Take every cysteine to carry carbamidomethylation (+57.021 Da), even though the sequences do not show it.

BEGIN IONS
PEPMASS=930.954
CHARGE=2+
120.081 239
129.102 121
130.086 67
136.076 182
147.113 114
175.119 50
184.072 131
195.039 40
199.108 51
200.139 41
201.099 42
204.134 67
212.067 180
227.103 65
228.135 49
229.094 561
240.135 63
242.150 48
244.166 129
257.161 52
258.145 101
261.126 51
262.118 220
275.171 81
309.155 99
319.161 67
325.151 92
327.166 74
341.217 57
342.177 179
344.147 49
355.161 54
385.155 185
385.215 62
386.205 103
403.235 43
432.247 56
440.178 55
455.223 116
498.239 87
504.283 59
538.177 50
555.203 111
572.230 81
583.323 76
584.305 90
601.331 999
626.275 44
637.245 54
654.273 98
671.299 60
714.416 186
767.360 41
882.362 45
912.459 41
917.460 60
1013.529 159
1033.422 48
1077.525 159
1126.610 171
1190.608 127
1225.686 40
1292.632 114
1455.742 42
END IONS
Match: NNLDDVIM(+15.99)SELPTQQK
Match confidence: firm
Chemical formula: C77H129N21O30S
Backbone bonds with an ion: 10 of 15
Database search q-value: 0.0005
Precursor neutral mass: 1859.893 Da
Residues the ladder does not order: M8-E10, P12-T13
Peak labels:
| m/z | ion |
|---|---|
| 129.102 | y1-H2O |
| 130.086 | y1-NH3 |
| 147.113 | y1 |
| 199.108 | int. PT |
| 200.139 | int. NL-CO |
| 201.099 | a2 |
| 212.067 | b2-NH3 |
| 228.135 | int. NL |
| 229.094 | b2 |
| 257.161 | y2-H2O |
| 258.145 | y2-NH3 |
| 261.126 | int. IM(+15.99) |
| 275.171 | y2 |
| 309.155 | int. PTQ-H2O |
| 325.151 | b3-NH3 |
| 327.166 | int. PTQ |
| 342.177 | b3 |
| 344.147 | int. LDD |
| 386.205 | y3-NH3 |
| 403.235 | y3 |
| 440.178 | b4-NH3 |
| 455.223 | int. PTQQ |
| 555.203 | b5-NH3 |
| 572.230 | b5 |
| 583.323 | y5-H2O |
| 584.305 | y5-NH3 |
| 601.331 | y5 |
| 654.273 | b6-NH3 |
| 671.299 | b6 |
| 714.416 | y6 |
| 767.360 | b7-NH3 |
| 1013.529 | y9-CH4SO |
| 1077.525 | y9 |
| 1126.610 | y10-CH4SO |
| 1190.608 | y10 |
| 1225.686 | y11-CH4SO |
| 1455.742 | y13-CH4SO |

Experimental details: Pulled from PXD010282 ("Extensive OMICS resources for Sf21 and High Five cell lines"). The study's record names Spodoptera frugiperda and Trichoplusia ni. Experimental condition: strain: Sf21; material: cells; extract: tryptic peptides, high pH reversed-phase prefractionated; method: MaxQuant Andromeda peak list, HCD FTMS. Peptides were generated by digestion with trypsin. Fragment peaks have been charge-reduced to 1+ wherever their charge could be determined.